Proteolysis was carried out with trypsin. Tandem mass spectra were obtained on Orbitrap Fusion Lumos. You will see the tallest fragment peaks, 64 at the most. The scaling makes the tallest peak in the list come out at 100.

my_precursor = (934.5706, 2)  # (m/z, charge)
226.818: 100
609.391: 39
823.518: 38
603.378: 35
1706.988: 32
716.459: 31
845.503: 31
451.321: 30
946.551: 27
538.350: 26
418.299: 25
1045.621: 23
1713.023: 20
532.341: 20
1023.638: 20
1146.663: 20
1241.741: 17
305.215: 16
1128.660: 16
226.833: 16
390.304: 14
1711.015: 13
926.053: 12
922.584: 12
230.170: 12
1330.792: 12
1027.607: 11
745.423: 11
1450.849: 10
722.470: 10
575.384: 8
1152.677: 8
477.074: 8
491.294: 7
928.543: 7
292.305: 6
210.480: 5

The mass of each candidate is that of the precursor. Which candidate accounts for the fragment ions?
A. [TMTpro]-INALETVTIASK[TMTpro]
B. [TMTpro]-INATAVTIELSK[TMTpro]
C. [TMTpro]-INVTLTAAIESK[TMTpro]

Answer: A
Matched fragment ions of the b and y series: 18 for A, 7 for B and 6 for C.

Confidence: 0.99
Peak annotations:
- y3, 609.39
- y5, 823.52
- b3, 603.38
- b4, 716.46
- b5, 845.50
- y1, 451.32
- b6, 946.55
- y2, 538.35
- b1, 418.30
- b7, 1045.62
- b2, 532.34
- y7, 1023.64
- b8, 1146.66
- b9-18, 1241.74
- intact tag, 305.22
- b8-18, 1128.66
- a1, 390.30
- p-17^2+, 926.05
- y6, 922.58
- b10, 1330.79
- b7-18, 1027.61
- y11, 1450.85
- y4, 722.47
- a3, 575.38
- y8, 1152.68
- b6-18, 928.54